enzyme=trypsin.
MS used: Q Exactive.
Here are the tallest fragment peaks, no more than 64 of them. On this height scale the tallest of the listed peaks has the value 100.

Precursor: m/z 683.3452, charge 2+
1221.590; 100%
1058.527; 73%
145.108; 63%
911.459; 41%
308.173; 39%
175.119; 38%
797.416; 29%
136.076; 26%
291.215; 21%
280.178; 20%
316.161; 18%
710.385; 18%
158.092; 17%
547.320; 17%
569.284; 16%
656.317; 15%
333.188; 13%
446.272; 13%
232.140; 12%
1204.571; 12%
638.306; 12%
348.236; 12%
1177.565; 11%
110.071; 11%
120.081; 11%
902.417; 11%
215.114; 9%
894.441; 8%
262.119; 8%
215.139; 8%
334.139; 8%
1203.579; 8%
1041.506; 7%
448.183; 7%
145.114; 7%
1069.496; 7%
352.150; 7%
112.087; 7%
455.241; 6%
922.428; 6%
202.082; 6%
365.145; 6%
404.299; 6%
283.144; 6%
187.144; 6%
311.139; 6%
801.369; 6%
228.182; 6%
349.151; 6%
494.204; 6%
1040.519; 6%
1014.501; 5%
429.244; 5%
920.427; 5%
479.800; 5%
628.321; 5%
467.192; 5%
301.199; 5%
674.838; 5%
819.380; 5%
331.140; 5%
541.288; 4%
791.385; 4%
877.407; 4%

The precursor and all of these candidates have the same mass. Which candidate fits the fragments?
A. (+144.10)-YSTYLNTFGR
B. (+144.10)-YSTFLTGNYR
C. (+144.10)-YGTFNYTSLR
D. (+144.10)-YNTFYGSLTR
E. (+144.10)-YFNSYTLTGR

Choice E ((+144.10)-YFNSYTLTGR).

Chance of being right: 90%
Ions assigned:
1058.527,y9
145.108,tag ion
911.459,y8
308.173,b1
175.119,y1
797.416,y7
136.076,immonium Y
280.178,a1
316.161,y3-NH3
710.385,y6
158.092,y1-NH3
547.320,y5
569.284,b3
656.317,b4
333.188,y3
446.272,y4
232.140,y2
638.306,b4-H2O
120.081,immonium F
902.417,b6-H2O
215.114,y2-NH3
262.119,int. FN
215.139,int. TL
334.139,int. SYT-H2O
1041.506,y9-NH3
352.150,int. SYT
112.087,immonium R-NH3
455.241,b2
202.082,int. NS
365.145,int. NSY
187.144,int. TL-CO
801.369,b5-H2O
349.151,int. FNS
1040.519,y9-H2O
429.244,y4-NH3
920.427,b6
628.321,a4
674.838,prec-NH3^2+
819.380,b5
331.140,int. FNS-H2O
541.288,a3
791.385,a5